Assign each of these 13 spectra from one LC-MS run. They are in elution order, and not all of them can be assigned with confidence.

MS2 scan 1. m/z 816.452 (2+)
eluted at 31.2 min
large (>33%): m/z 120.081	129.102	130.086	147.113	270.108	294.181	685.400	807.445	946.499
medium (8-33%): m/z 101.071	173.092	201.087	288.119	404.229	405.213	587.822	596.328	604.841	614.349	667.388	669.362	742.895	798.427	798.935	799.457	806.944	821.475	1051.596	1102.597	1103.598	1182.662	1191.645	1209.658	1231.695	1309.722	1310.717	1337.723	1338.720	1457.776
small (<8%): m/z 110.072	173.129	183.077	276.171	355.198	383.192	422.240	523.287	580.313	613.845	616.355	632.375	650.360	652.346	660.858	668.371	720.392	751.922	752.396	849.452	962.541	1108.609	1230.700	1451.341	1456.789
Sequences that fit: {"EASLKRPPTAGTQFK with an M+1 precursor": "99%"}
From protein: Unconventional myosin-Ia (Myo1a, O88329)
Marked peaks: immonium Q 101.071, immonium F 120.081, y1-H2O 129.102, y1-NH3 130.086, y1 147.113, a2 173.092, b2-H2O 183.077, b2 201.087, b3-H2O 270.108, y2-H2O 276.171, b3 288.119, y2 294.181, b4-H2O 383.192, y3-H2O 404.229, y3-NH3 405.213, y3 422.240, y4 523.287, y5 580.313, b12-H2O++ 596.328, b6-H2O 667.388, b6-NH3 668.371, b13++ 669.362, b6 685.400, b14++ 742.895, y7 752.396, parent-H2O++ 806.944, parent-H2O++ isotope 807.445, y8 849.452, y9 946.499, b9-H2O 962.541, b10 1051.596, y10 1102.597, y10 isotope 1103.598, b11 1108.609, b12-H2O 1191.645, b12 1209.658, y11 1230.700, y11 isotope 1231.695, a13 1309.722, a13 isotope 1310.717, b13 1337.723, b13 isotope 1338.720

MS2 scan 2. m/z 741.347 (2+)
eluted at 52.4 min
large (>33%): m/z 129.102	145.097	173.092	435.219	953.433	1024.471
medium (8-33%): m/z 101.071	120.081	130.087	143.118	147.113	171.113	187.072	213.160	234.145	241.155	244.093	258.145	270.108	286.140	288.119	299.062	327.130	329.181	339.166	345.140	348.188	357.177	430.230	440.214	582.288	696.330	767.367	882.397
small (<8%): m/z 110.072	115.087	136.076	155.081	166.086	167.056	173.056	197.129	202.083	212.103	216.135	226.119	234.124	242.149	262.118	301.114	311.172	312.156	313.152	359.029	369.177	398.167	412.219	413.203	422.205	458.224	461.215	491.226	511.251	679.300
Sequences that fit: {"TAN[Deamidated]GLAADANFSNSK": "99%"}
Marked peaks: immonium F 120.081, y1-H2O 129.102, y1-NH3 130.087, internal GL-CO 143.118, a2 145.097, y1 147.113, b2-H2O 155.081, internal GL 171.113, internal N[Deamidated]G 173.056, b2 173.092, internal AN[Deamidated] 187.072, internal SN 202.083, y2-H2O 216.135, internal NF-CO 234.124, y2 234.145, internal GLA 242.149, internal AN[Deamidated]G 244.093, internal NF 262.118, b3-H2O 270.108, internal N[Deamidated]GL 286.140, b3 288.119, internal DAN 301.114, b4-H2O 327.130, b4 345.140, y3 348.188, internal AN[Deamidated]GL 357.177, a5 430.230, y4 435.219, b5-H2O 440.214, b5 458.224, b6-H2O 511.251, y5 582.288, y6-NH3 679.300, y6 696.330, y7 767.367, y8 882.397, y9 953.433, y10 1024.471

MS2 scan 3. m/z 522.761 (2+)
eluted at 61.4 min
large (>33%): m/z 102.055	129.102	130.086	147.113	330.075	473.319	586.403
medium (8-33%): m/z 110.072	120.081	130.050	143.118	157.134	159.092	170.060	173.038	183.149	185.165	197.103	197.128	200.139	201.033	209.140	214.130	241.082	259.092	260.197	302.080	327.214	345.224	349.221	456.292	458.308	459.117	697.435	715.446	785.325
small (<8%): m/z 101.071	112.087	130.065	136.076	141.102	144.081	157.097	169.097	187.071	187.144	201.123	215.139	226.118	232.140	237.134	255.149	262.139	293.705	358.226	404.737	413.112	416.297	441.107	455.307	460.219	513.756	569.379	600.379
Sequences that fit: {"C[Pyro-carbamidomethyl]GEELGRLK": "75%"}
Marked peaks: immonium E 102.055, immonium R-NH3 112.087, y1-H2O 129.102, y1-NH3 130.086, y1 147.113, a2 173.038, internal GE 187.071, b2 201.033, internal GR 214.130, internal EE-H2O 241.082, internal EE 259.092, y2 260.197, y5++ 293.705, a3 302.080, internal LGR 327.214, b3 330.075, y6-H2O++ 349.221, y6++ 358.226, y3 416.297, b4-H2O 441.107, y4-H2O 455.307, y4-NH3 456.292, b4 459.117, y4 473.319, parent-H2O++ 513.756, y5-NH3 569.379, y5 586.403, y6-H2O 697.435, y6 715.446, b7 785.325

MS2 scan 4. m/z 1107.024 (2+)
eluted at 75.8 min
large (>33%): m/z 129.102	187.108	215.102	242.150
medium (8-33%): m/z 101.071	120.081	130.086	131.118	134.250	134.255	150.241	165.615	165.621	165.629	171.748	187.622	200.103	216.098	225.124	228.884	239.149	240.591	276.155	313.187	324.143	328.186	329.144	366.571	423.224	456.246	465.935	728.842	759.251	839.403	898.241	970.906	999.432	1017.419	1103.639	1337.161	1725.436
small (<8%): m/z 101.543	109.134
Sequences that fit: {"DVLQAETSQQLC[Carbamidomethyl]C[Carbamidomethyl]QKFEK with an M+1 precursor": "90%"}
From protein: Sorting nexin-6 (Snx6, Q6P8X1)
Marked peaks: immonium Q 101.071, immonium F 120.081, y1-H2O 129.102, y1-NH3 130.086, a2 187.108, internal QA 200.103, b2 215.102, internal SQ 216.098, internal LQ 242.150, y2 276.155, internal LQA 313.187, b3 328.186, internal QAE 329.144, y3 423.224, b4 456.246, y6 839.403, y7 999.432

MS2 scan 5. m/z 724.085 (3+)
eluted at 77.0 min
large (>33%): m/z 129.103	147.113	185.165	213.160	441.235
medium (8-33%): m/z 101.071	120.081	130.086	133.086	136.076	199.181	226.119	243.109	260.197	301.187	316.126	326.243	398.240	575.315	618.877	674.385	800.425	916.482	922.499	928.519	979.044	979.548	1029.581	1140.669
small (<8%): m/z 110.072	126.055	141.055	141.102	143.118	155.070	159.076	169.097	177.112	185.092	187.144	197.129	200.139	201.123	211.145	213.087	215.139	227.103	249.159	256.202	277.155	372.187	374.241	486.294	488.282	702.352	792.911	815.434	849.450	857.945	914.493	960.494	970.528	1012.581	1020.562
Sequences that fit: {"IVLISRSQDKLNQVSNNIK with an M+1 precursor": "99%"}
From protein: Very-long-chain 3-oxoacyl-CoA reductase (Hsd17b12, O70503)
Marked peaks: immonium Q 101.071, y1-H2O 129.103, y1-NH3 130.086, y1 147.113, a2 185.165, internal IS 201.123, b2 213.160, internal NQ 243.109, y2 260.197, internal SNN 316.126, b3 326.243, internal QDK 372.187, y3 374.241, y4 488.282, y5 575.315, y6 674.385, y8 916.482, y16++ 922.499, y17-NH3++ 970.528, y17++ 979.044, y17++ isotope 979.548, b9 1012.581, b10 1140.669

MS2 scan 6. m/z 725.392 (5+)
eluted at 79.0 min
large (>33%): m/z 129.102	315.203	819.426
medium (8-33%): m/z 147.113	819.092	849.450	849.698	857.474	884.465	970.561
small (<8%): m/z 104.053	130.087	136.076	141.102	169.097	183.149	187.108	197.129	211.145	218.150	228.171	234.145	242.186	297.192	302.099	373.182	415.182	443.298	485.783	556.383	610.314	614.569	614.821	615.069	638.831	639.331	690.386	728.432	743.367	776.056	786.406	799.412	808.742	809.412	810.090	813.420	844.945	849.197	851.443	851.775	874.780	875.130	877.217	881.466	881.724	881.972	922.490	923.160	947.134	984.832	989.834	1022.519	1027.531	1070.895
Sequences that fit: {"VKTDRPLPENPYHSRARPEPNPVIEGDLKPAK with an M+2 precursor": "80%", "VKTDRPLPEN[Deamidated]PYHSRARPEPNPVIEGDLKPAK with an M+1 precursor": "5%"}
Deamidation and a 13C precursor both add about 1 Da.
From protein: NADH dehydrogenase [ubiquinone] 1 alpha subcomplex subunit 8 (Ndufa8, Q9DCJ5)
Marked peaks under the best match: y1-H2O 129.102, y1-NH3 130.087, immonium Y 136.076, y1 147.113, b2-NH3 211.145, y2 218.150, b2 228.171, y3-H2O 297.192, internal EGD 302.099, y3 315.203, internal TDR 373.182, internal IEGD 415.182, y4 443.298, y9++ 485.783, y5 556.383, y7 728.432, b14-NH3++ 809.412, b21+++ 819.092, b21+++ isotope 819.426, b22+++ 851.443, b22+++ isotope 851.775, y8 857.474, b23+++ 884.465, b16-H2O++ 922.490, y9 970.561, b27+++ 1022.519

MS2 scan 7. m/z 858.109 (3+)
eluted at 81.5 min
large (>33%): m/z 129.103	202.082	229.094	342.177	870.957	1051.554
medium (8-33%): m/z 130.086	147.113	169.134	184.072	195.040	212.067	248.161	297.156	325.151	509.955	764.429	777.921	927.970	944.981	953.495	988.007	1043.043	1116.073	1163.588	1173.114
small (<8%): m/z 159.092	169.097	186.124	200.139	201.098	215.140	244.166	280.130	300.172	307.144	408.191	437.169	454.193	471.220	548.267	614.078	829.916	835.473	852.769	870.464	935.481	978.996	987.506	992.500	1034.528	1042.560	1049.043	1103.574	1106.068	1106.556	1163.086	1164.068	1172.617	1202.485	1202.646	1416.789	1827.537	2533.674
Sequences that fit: {"NNLEPVPSTRLFQVRGTN[Deamidated]ADNTK": "75%", "NNLEPVPSTRLFQ[Deamidated]VRGTNADNTK": "10%"}
The fragments leave the site open.
From protein: Villin-1 (Vil1, Q62468)
Marked peaks under the best match: y1-H2O 129.103, y1-NH3 130.086, y1 147.113, a2 201.098, b2-NH3 212.067, b2 229.094, y2 248.161, b3-NH3 325.151, b3 342.177, b4-NH3 454.193, b4 471.220, y5 548.267, y17-NH3++ 944.981, y17++ 953.495, y19-NH3++ 1043.043, y19++ 1051.554, b20++ 1106.068, y20++ 1116.073, b21++ 1163.086, y21++ 1172.617

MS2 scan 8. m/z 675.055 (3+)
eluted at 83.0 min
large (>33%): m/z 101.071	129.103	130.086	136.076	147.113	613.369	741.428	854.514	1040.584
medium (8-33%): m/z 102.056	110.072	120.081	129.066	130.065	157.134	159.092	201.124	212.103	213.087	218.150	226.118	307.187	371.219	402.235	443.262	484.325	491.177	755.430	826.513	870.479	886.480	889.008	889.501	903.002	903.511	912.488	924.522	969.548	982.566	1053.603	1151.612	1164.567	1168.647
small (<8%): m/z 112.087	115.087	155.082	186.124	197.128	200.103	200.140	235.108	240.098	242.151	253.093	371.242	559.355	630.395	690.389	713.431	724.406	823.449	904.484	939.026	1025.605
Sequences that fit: {"RLTLEQLQAVEARAPQAK with an M+1 precursor": "99%"}
From protein: U8 snoRNA-decapping enzyme (Nudt16, Q6P3D0)
Marked peaks: immonium Q 101.071, immonium E 102.056, immonium R-NH3 112.087, y1-H2O 129.103, y1-NH3 130.086, y1 147.113, b3++ 186.124, internal QA 200.103, y2-H2O 200.140, y2-NH3 201.124, y2 218.150, internal PQ 226.118, internal QL 242.151, b5++ 307.187, b6++ 371.219, b3 371.242, y4 443.262, b4 484.325, b5 613.369, a6 713.431, b6-NH3 724.406, b6 741.428, a7 826.513, b7 854.514, y8 870.479, b16++ 903.002, b16++ isotope 903.511, y17-H2O++ 924.522, y9 969.548, b8 982.566, a9 1025.605, y10 1040.584, b9 1053.603, y11-NH3 1151.612, y11 1168.647

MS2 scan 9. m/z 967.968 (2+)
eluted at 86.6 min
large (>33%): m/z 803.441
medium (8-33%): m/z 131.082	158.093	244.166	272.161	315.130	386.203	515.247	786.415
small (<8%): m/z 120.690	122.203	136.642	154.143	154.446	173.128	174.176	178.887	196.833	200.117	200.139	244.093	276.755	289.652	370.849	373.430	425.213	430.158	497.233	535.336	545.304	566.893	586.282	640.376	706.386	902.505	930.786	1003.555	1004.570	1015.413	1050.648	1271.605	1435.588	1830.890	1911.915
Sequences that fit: {"[Carbamidomethyl]-TLNEADC[Carbamidomethyl]ATVPPAIRSY": "75%"}
Marked peaks: a1 131.082, internal NE 244.093, a2 244.166, b2 272.161, internal NEA 315.130, b3 386.203, y3 425.213, internal NEAD 430.158, b4-H2O 497.233, b4 515.247, internal PPAIR 535.336, b5 586.282, y6 706.386, y7-NH3 786.415, y7 803.441, y8 902.505, y9 1003.555, b9-H2O 1015.413

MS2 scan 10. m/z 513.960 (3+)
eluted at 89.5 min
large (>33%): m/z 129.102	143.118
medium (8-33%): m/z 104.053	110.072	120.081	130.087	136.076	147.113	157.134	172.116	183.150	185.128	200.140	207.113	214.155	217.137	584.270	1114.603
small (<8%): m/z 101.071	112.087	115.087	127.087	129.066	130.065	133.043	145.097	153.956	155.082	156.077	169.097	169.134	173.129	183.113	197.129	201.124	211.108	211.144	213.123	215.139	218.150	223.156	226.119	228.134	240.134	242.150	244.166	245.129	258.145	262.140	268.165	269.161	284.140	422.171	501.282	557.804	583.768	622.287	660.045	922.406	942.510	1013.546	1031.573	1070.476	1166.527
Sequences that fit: {"[Carbamidomethyl]-LAALTAADRVPWAK": "70%"}
Marked peaks: immonium R-NH3 112.087, y1-H2O 129.102, y1-NH3 130.087, a1 143.118, y1 147.113, y2-H2O 200.140, y2-NH3 201.124, a2 214.155, y2 218.150, b2 242.150, y4 501.282, y10++ 557.804, y8 942.510, y9 1013.546, y10 1114.603

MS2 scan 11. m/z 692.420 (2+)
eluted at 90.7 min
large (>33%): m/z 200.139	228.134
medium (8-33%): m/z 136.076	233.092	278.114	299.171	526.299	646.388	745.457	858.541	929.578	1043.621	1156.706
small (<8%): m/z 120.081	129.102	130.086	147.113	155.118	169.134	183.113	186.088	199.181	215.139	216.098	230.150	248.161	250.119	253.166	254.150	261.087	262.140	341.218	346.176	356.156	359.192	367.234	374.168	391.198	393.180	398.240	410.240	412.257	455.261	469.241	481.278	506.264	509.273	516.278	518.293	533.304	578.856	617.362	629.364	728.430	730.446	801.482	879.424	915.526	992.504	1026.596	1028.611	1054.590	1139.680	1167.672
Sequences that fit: {"[Carbamidomethyl]-GLLNAIVIRETK": "70%"}
Marked peaks: y1-H2O 129.102, y1-NH3 130.086, y1 147.113, internal NA 186.088, a2 200.139, b2 228.134, y2-H2O 230.150, y2 248.161, internal LNA 299.171, b3 341.218, y3-H2O 359.192, internal NAIV 398.240, internal LLNA 412.257, b4 455.261, b5-NH3 509.273, y4-NH3 516.278, b5 526.299, y4 533.304, y10++ 578.856, y5-NH3 629.364, y5 646.388, y6-NH3 728.430, y6 745.457, y7 858.541, y8 929.578, y9-NH3 1026.596, y9 1043.621, y10-NH3 1139.680, y10 1156.706

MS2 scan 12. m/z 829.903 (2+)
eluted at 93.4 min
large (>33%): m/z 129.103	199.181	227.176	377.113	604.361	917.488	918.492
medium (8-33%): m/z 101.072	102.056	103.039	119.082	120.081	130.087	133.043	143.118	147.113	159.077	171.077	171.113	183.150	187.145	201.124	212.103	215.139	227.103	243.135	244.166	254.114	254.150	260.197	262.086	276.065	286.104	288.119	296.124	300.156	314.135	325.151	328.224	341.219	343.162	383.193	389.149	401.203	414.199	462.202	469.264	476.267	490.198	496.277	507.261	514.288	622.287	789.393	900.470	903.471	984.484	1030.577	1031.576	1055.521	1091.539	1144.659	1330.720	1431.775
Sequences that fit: {"TC[Carbamidomethyl]DLLASFKDSC[Carbamidomethyl]LK with an M+1 precursor": "99%"}
Marked peaks: immonium F 120.081, y1-H2O 129.103, y1-NH3 130.087, immonium C(cam) 133.043, y1 147.113, y2 260.197, b2 262.086, b3 377.113, internal C[Carbamidomethyl]DL 389.149, a4 462.202, b4 490.198, y4 507.261, y5 622.287, y8 984.484, y9 1055.521

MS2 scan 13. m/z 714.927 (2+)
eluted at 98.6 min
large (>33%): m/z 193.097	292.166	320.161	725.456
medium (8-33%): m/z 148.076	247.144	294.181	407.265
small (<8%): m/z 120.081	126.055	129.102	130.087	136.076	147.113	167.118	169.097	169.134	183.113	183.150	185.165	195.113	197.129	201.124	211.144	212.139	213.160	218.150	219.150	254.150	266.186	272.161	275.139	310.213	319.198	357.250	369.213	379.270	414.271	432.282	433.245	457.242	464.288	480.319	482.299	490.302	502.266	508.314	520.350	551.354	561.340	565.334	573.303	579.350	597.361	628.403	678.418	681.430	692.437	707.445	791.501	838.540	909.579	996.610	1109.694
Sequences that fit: {"[Carbamidomethyl]-YVISAIPPVLTAK": "75%"}
Marked peaks: y1-H2O 129.102, y1-NH3 130.087, immonium Y 136.076, y1 147.113, internal PP-CO 167.118, internal PV-CO 169.134, internal IP-CO 183.150, internal VI-CO 185.165, a1 193.097, internal PP 195.113, internal PV 197.129, y2-NH3 201.124, internal IP 211.144, internal VI 213.160, y2 218.150, internal ISA-H2O 254.150, internal ISA 272.161, a2 292.166, internal PPV 294.181, internal PVL 310.213, y3 319.198, b2 320.161, internal SAIP 369.213, internal IPPV 407.265, y4-H2O 414.271, y4 432.282, b3 433.245, internal PVLTA 482.299, b4-H2O 502.266, internal PPVLT 508.314, b5-H2O 573.303, internal PPVLTA 579.350, y6 628.403, y7-H2O 707.445, y7 725.456, y8 838.540, y9 909.579, y10 996.610, y11 1109.694

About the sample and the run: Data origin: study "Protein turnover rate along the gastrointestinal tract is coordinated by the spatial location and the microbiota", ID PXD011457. The biological material was derived from Mus musculus. The study measures protein turnover and expression of intestinal epithelial cell proteins in mice by in vivo stable isotope labelling over time. Five intestinal segments are compared, and germ-free mice are compared with conventionally raised mice. Conditions of this sample: fraction: SAX fraction pH 11. Proteolysis: trypsin. Peptide fragmentation: HCD.